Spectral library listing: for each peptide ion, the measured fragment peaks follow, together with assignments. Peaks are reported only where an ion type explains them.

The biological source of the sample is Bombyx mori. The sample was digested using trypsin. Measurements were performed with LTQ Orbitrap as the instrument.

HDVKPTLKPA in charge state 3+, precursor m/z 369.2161
187.107 -> 27 "y2"
253.092 -> 100 "b2"
289.157 -> 16 "b5 2+"
304.690 -> 12 "y6-H2O 2+"
313.696 -> 89 "y6 2+"
334.149 -> 43 "b3-H2O"
352.160 -> 55 "b3"
418.272 -> 22 "y8-H2O 2+"
427.276 -> 14 "y8 2+"
428.284 -> 17 "y4"
460.269 -> 22 "b8 2+"
480.254 -> 31 "b4"
484.791 -> 16 "y9 2+"
529.331 -> 16 "y5"
608.375 -> 36 "y6-H2O"
626.383 -> 42 "y6"
Estimated confidence: 99%

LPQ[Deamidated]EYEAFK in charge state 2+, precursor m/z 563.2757
294.180 -> 1 "y2"
365.217 -> 4 "y3"
469.228 -> 2 "b4"
494.260 -> 2 "y4"
497.728 -> 2 "y8-H2O 2+"
506.733 -> 100 "y8 2+"
657.322 -> 6 "y5"
761.333 -> 2 "b6"
786.364 -> 8 "y6"
897.398 -> 1 "y7-H2O"
915.407 -> 18 "y7"
979.438 -> 1 "b8"
1012.460 -> 7 "y8"
Estimated confidence: 99%